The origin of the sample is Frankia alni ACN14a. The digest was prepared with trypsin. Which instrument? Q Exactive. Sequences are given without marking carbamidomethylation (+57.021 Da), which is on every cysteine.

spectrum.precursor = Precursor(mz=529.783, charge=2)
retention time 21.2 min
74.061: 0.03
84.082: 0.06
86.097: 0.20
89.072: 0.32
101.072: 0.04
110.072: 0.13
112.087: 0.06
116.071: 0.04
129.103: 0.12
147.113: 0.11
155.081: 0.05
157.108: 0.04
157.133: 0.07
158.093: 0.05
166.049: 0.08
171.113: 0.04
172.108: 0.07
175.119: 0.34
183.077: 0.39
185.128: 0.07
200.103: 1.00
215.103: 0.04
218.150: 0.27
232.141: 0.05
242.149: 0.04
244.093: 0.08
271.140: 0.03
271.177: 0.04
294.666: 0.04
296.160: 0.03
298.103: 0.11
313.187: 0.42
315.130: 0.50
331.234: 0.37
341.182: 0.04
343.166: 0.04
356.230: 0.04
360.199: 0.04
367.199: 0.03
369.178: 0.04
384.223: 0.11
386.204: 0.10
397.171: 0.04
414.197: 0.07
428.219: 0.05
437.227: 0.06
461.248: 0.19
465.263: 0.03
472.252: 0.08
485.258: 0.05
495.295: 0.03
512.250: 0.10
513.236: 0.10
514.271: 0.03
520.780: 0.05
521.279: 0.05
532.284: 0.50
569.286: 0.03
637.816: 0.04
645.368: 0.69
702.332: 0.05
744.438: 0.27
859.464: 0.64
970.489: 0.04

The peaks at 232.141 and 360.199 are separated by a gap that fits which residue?
For a gap of 128.058, the match is glutamine (Q), with residue mass 128.059.

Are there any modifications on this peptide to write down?
No modification to report.

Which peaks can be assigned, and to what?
[(175.119, "y1 +R"), (232.141, "y2 +G"), (360.199, "y3 +Q"), (461.248, "y4 +T"), (532.284, "y5 +A"), (645.368, "y6 +L"), (744.438, "y7 +V"), (859.464, "y8 +D"), (200.103, "b2 +AQ"), (315.130, "b3 +D"), (414.197, "b4 +V"), (157.108, "y1-18"), (158.093, "y1-17"), (514.271, "y5-18"), (970.489, "y9-17"), (485.258, "y9-18^2+"), (183.077, "b2-17"), (298.103, "b3-17"), (397.171, "b4-17"), (172.108, "a2"), (386.204, "a4"), (520.780, "precursor-18^2+"), (157.133, "internal-LA-28"), (185.128, "internal-LA"), (215.103, "internal-DV"), (244.093, "internal-QD"), (74.061, "Imm-T"), (86.097, "Imm-L/I"), (101.072, "Imm-Q"), (112.087, "Imm-R-17"), (521.279, "precursor-18^2+ iso1")]

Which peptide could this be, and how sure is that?
AQDVLATQGR
Confidence: very high
Other candidates: none close